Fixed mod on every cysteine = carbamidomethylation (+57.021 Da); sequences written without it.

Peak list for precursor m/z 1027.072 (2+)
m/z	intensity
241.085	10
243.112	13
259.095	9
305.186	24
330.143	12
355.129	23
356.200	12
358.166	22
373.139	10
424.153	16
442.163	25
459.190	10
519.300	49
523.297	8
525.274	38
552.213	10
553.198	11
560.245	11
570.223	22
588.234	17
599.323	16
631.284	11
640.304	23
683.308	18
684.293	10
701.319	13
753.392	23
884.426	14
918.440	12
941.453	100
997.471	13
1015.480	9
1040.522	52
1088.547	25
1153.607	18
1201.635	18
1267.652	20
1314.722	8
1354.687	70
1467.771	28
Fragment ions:
mz,ion
918.440,y8
1088.547,y10
1201.635,y11
1314.722,y12
243.112,b3
356.200,b4
523.297,b6-NH3
Peptide: NAGLLAAQILGINDNDIATR (good, 90%)
Mods: none | Chemical formula: C87H149N27O30 | Share of listed intensity explained: 11% | Protein match: N5-carboxyaminoimidazole ribonucleotide mutase (purE, A0A1D2M095) | Precursor neutral mass: 2052.129 Da | Order not fixed by the main ion series: N1-G3, L5-Q8, G11-I12, N13-R20
Likely also present: EENSQISNLVGMLDGYSAK (2+, m/z 1028.00): b2 259.095, y3 305.186, b3 373.139, y5 525.274, b5 588.234, y6 640.304, b6 701.319, y7 753.392, y8 884.426, y9 941.453, b9 1015.480, y10 1040.522, y11 1153.607, y12 1267.652, y13 1354.687, y14 1467.771

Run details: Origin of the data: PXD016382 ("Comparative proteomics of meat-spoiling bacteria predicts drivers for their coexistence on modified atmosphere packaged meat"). Proteolysis was carried out with trypsin. Setup: Q Exactive HF-X, HCD.